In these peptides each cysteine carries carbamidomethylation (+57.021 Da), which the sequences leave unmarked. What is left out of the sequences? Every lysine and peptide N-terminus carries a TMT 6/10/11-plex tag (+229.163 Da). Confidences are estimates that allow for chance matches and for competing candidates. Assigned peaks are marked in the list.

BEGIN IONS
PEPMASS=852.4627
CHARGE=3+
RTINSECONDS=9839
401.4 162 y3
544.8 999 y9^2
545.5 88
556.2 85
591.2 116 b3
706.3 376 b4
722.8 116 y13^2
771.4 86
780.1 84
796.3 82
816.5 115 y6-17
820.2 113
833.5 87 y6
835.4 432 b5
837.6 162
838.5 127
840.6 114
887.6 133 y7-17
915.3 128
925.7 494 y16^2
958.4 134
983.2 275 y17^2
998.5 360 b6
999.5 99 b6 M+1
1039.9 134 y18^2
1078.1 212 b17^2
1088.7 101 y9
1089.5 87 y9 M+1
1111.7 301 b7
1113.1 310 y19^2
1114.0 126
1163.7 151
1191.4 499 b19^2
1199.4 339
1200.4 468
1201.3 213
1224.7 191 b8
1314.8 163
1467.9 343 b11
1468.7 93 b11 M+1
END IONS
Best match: TFIDEYLLGADLAAYLRPER
ID confidence: high, 99%
Mods: only the fixed ones; Matched intensity: 69%; Backbone bonds with an ion: 12 of 19; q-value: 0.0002; Taxon: Paratrimastix pyriformis; Stretches of unproven order: G9-D11, L12-A14, Y15-R17, P18-E19

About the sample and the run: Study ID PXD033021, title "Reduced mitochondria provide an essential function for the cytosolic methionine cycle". Organism(s): Paratrimastix pyriformis. Sample details: material: cells; tmt channels: differential centrifugation subcellular fractions (LOPIT). The proteins had been digested by trypsin. The peptide ions were fragmented by CID; the mass spectrometer was Orbitrap Fusion. MS2 resolution: low (0.5 m/z tolerance).